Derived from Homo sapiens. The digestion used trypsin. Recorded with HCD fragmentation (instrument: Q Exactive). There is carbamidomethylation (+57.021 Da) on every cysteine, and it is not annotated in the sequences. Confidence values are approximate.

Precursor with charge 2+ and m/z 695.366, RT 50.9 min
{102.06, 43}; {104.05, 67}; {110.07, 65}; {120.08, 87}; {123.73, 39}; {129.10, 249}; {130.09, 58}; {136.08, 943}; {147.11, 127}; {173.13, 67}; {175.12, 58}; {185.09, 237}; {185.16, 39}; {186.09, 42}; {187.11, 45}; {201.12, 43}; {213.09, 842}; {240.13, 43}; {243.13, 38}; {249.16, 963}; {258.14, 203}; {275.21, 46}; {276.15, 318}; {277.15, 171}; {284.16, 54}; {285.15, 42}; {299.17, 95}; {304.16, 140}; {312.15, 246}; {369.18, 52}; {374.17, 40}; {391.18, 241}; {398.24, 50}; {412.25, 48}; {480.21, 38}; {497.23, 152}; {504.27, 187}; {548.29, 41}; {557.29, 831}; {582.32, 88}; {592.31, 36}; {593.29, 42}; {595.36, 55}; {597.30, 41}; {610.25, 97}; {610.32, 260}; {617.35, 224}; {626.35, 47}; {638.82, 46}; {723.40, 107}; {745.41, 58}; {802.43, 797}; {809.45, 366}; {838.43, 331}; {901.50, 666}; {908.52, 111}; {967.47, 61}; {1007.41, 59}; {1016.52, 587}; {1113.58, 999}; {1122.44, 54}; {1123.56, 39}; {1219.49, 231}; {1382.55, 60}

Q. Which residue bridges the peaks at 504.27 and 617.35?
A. Spacing 113.08 -> leucine or isoleucine (L/I), residue mass 113.08.

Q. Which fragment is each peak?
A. 147.11 -> y1+ +K, 276.15 -> y2+ +E, 391.18 -> y3+ +D, 504.27 -> y4+ +I, 617.35 -> y5+ +L, 745.41 -> y6+ +Q, 802.43 -> y7+ +G, 901.50 -> y8+ +V, 1016.52 -> y9+ +D, 1113.58 -> y10+ +P, 557.29 -> y10++, 638.82 -> y11++ +Y, 277.15 -> b2+ +LY, 129.10 -> y1-H2O+, 130.09 -> y1-NH3+, 258.14 -> y2-H2O+, 548.29 -> y10-H2O++, 249.16 -> a2+, 185.09 -> PD-CO internal, 186.09 -> GQ internal, 213.09 -> PD internal, 285.15 -> VGQ internal, 299.17 -> GQL internal, 312.15 -> PDV internal, 369.18 -> PDVG internal, 398.24 -> VGQL internal, 412.25 -> GQLI internal, 497.23 -> PDVGQ internal, 610.32 -> PDVGQL internal, 102.06 -> imm(E), 136.08 -> imm(Y)

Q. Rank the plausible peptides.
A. {"LYPDVGQLIDEK": "near certain"}

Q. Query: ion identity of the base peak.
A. Identity of m/z 1113.58: y10+ - the last 10 residues (PDVGQLIDEK), charge 1+.